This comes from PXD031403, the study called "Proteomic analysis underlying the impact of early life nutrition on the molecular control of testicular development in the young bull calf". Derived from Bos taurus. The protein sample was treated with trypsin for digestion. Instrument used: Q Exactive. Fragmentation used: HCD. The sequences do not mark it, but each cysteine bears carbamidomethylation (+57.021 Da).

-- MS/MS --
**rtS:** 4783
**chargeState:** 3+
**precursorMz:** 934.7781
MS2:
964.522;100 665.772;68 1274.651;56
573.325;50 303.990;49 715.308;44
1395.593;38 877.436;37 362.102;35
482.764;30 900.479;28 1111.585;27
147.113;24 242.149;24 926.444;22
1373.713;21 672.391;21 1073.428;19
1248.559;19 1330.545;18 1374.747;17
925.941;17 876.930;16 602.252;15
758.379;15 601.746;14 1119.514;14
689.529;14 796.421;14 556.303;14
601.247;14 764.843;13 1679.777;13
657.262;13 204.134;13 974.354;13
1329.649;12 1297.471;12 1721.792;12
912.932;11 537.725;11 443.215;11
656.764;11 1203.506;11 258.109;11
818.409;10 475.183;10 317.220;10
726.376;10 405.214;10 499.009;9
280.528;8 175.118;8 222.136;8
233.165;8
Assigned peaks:
147.113  y1+
796.421  y7+
964.522  y9+
482.764  y9++
1111.585  y10+
556.303  y10++
1274.651  y11+
1373.713  y12+
974.354  b8+
1073.428  b9+
601.247  b10++
1330.545  b11+
665.772  b11++
715.308  b12++
764.843  b13++
656.764  b11-H2O++
657.262  b11-NH3++
242.149  int AAV
258.109  int QE
601.746  b10++ isotope
602.252  b10++ 2nd isotope
Top candidate: NSDRPCDEVQEVVYFPAAVHDNLK [90%]
Calculated mass: 2801.3079 Da
Mass error: +1.6 ppm
Share of listed intensity explained: 49%
Cleavages seen: 10 of 23
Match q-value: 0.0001
Protein match: Secernin-3 (SCRN3, Q17QS0)
Protein positions: 26-49
Protein's organism: Bos taurus
Observed mass: 2801.312 Da